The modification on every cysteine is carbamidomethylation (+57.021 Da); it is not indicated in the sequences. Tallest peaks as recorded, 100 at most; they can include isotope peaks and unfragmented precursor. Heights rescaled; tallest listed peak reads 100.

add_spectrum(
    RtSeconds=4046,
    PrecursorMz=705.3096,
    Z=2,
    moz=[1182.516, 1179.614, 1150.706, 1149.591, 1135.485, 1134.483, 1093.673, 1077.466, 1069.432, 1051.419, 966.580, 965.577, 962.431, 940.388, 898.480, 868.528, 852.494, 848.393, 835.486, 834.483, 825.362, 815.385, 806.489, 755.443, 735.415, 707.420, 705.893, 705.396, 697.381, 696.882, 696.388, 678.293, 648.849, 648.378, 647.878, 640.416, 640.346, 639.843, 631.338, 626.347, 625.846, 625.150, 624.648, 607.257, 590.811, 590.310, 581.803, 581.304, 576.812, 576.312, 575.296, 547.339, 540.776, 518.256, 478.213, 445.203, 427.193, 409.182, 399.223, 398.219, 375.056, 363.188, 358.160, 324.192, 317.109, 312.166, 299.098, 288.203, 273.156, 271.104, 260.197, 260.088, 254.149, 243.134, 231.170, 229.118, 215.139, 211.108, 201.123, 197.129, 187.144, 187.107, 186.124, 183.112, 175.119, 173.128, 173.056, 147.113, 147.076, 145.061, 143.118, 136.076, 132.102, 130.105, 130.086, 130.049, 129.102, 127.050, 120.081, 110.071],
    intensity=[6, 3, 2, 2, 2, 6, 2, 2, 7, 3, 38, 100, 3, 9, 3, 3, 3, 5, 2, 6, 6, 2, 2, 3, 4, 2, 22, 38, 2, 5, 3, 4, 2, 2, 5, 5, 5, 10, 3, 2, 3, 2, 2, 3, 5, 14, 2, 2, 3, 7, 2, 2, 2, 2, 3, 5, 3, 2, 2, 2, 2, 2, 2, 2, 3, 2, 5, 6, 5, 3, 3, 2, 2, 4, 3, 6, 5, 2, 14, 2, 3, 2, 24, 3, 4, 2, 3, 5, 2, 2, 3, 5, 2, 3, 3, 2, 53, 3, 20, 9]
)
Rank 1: GAFGDNGCLDDIR (prob. 0.80); or GAFGDNGCLDDLR (prob. 0.10)
These differ only by I and L, which have the same mass.
Precursor neutral mass: 1408.605 Da
Annotation (top candidate): 175.119 y1 +R, 288.203 y2 +I, 518.256 y4 +DD, 631.338 y5 +L, 848.393 y7 +GC, 962.431 y8 +N, 1077.466 y9 +D, 1134.483 y10 +G, 120.081 imm. F, 1135.485 y10 M+1

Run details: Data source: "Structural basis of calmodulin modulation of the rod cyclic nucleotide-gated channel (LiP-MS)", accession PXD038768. The biological material was derived from Bos taurus. Limited proteolysis coupled to mass spectrometry (LiP-MS) was used to map structural changes in the rod cyclic nucleotide-gated channel when it binds calmodulin, directly in native bovine rod outer segment membranes. Membrane suspensions were incubated with increasing amounts of calmodulin (0-3 ug) and briefly digested with proteinase K (LiP), or mock-treated with water as trypsin-only controls, in quadruplicates. The proteins had been digested by trypsin. Instrument: Orbitrap Exploris 480, HCD.